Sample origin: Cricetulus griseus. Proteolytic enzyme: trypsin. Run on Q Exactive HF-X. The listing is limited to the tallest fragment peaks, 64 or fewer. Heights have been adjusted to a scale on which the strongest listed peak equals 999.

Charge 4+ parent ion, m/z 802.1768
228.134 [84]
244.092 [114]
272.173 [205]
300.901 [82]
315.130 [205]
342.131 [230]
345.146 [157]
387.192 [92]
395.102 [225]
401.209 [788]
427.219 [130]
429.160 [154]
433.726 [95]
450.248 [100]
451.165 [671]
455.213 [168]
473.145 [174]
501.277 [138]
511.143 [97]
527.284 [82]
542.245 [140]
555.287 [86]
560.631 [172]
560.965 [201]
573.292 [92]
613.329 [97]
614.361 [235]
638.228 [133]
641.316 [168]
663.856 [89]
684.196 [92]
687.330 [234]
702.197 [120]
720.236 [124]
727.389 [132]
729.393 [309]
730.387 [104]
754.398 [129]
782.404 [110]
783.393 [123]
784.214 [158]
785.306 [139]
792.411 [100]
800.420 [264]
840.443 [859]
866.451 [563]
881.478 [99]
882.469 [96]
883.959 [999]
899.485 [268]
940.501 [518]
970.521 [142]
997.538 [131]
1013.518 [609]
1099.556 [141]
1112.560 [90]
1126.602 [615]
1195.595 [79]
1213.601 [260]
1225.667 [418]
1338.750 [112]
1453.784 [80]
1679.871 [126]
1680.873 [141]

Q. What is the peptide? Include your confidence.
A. LTGSDVNLVAENLLSPEDIVLFHN[+0.9840]ITQPR
Estimated confidence: confident

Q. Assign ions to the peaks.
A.
  228.13 int. NL
  244.09 int. EN
  272.17 y2
  315.13 int. AEN
  342.13 int. PED
  427.22 int. LSPE
  429.16 int. SPED
  433.73 y7++
  455.21 int. PEDI
  501.28 y4
  555.29 b6-H2O
  560.63 y14+++
  560.97 y14+++ iso1
  573.29 b6
  613.33 y10++
  614.36 y5
  687.33 b7
  727.39 y12++
  729.39 y6
  782.40 b8-H2O
  783.39 b8-NH3
  800.42 b8
  840.44 y14++
  866.45 y7
  881.48 b9-H2O
  882.47 b9-NH3
  883.96 y15++
  899.49 b9
  940.50 y16++
  970.52 b10
  1013.52 y8
  1099.56 b11
  1126.60 y9
  1195.60 b12-H2O
  1213.60 b12
  1225.67 y10
  1338.75 y11
  1453.78 y12
  1679.87 y14
  1680.87 y14 iso1

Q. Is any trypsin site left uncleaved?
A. Missed cleavages: none.

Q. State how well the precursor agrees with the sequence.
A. Referenced to the computed m/z of 802.1739, the error is +3.6 ppm.

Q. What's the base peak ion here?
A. Peak at m/z 883.959, assigned y15++: the last 15 residues (SPEDIVLFHNITQPR), charge 2+.